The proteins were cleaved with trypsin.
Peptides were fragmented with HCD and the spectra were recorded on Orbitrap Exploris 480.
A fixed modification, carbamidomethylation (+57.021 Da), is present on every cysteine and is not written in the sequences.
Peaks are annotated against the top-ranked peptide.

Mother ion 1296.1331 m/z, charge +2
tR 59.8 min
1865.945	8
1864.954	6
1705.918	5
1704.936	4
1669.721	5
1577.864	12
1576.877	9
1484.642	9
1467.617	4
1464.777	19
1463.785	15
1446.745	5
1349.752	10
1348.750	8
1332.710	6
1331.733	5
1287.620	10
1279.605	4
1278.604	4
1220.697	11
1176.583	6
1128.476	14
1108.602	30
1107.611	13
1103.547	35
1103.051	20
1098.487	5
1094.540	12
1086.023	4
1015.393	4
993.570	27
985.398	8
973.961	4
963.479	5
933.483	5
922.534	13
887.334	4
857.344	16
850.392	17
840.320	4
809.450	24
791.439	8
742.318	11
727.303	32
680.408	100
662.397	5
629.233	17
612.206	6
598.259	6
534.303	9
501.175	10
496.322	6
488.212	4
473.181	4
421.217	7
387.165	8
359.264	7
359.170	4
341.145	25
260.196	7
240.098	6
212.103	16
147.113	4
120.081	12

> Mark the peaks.
147.113 = y1 +K, 260.196 = y2 +L, 359.264 = y3 +V, 496.322 = y4 +H, 680.408 = y6 +PS, 809.450 = y7 +E, 922.534 = y8 +L, 993.570 = y9 +A, 1107.611 = y10 +N, 1220.697 = y11 +L, 1348.750 = y12 +Q, 1463.785 = y13 +D, 1576.877 = y14 +L, 1704.936 = y15 +Q, 1864.954 = y16 +C, 1103.051 = y19²⁺ +PNE, 1176.583 = y20²⁺ +F, 240.098 = b2 +[Gln->pyro-Glu]-QQ, 387.165 = b3 +F, 598.259 = b5 +PN, 727.303 = b6 +E, 887.334 = b7 +C, 1015.393 = b8 +Q, 1128.476 = b9 +L, 1484.642 = b12 +DQL, 1669.721 = b14 +NA, 662.397 = y6-H2O, 791.439 = y7-H2O, 1331.733 = y12-NH3, 1446.745 = y13-NH3, 1094.540 = y19-NH3²⁺, 1467.617 = b12-NH3, 212.103 = a2, 359.170 = a3, 1287.620 = parent-NH3²⁺, 341.145 = internal PNE, 421.217 = internal PSHV, 488.212 = internal FPNE, 501.175 = internal PNEC, 534.303 = internal PSHVL, 629.233 = internal PNECQ, 742.318 = internal PNECQL, 120.081 = F immonium, 1103.547 = y19²⁺ 13C, 1349.752 = y12 13C, 1464.777 = y13 13C, 1865.945 = y16 13C

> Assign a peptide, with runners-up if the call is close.
[Gln->pyro-Glu]-QQFPNECQLDQLNALEPSHVLK
Assignment confidence: near certain, 99%
Also possible: nothing close

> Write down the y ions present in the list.
y1, y2, y3, y4, y6, y7, y8, y9, y10, y11, y12, y13, y14, y15, y16, y19 and y20.

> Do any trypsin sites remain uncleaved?
No.

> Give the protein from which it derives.
Cruciferin BnC1 (BnC1, P33523, Brassica napus), residues 24 to 45 (shared; other genes: 15).